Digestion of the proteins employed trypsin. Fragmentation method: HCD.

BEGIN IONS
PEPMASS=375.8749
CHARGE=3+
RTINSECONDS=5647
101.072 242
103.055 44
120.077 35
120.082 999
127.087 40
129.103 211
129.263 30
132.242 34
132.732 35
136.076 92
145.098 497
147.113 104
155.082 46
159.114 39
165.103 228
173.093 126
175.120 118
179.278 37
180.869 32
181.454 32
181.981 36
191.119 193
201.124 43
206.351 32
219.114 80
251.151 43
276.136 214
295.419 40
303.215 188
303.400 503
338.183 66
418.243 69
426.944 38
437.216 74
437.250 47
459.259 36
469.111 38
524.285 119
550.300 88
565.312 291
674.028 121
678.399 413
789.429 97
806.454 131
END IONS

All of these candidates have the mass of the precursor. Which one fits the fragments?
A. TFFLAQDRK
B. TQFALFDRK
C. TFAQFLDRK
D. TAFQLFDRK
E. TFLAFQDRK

Best fit: D

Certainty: firm
Fragment matches: 147.11 -> y1 +K; 303.22 -> y2 +R; 418.24 -> y3 +D; 565.31 -> y4 +F; 678.40 -> y5 +L; 806.45 -> y6 +Q; 173.09 -> b2 +TA; 129.10 -> y1-H2O; 789.43 -> y6-NH3; 155.08 -> b2-H2O; 145.10 -> a2; 191.12 -> int. AF-CO; 219.11 -> int. AF; 276.14 -> int. FQ; 101.07 -> Imm-Q; 120.08 -> Imm-F